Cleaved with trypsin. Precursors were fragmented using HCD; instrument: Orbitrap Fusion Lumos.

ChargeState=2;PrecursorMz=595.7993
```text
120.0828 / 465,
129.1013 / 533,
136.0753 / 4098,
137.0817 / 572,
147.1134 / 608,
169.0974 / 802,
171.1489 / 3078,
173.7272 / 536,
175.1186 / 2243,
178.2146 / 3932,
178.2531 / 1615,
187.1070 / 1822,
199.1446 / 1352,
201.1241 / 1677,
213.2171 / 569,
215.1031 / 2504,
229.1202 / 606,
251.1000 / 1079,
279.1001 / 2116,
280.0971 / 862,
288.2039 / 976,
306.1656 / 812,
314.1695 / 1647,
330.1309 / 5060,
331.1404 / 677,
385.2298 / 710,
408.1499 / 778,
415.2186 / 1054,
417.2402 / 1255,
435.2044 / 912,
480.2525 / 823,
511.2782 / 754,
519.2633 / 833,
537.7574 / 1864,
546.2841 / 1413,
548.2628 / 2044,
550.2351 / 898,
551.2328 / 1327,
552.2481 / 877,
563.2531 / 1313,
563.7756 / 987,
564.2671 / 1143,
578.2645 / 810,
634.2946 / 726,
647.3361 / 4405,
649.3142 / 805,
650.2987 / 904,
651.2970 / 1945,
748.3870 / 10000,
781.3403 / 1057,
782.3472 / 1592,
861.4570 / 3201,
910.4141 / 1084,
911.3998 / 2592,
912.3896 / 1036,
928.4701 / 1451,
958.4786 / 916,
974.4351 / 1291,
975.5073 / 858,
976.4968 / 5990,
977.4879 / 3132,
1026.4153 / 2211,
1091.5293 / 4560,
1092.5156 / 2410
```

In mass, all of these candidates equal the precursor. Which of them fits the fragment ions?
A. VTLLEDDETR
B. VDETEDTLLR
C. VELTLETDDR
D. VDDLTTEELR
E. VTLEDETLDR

(D)
The counts of b and y ions that match are 3 for A, 5 for B, 3 for C, 11 for D and 3 for E.

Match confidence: confident, 99%
What each peak is: y1 = 175.1186, a2 = 187.1070, internal-DL-CO = 201.1241, b2 = 215.1031, internal-DL = 229.1202, y2 = 288.2039, b3 = 330.1309, y3 = 417.2402, y9-NH3++ = 537.7574, y4 = 546.2841, y5 = 647.3361, y6 = 748.3870, y7 = 861.4570, y8-H2O = 958.4786, y8 = 976.4968, y9 = 1091.5293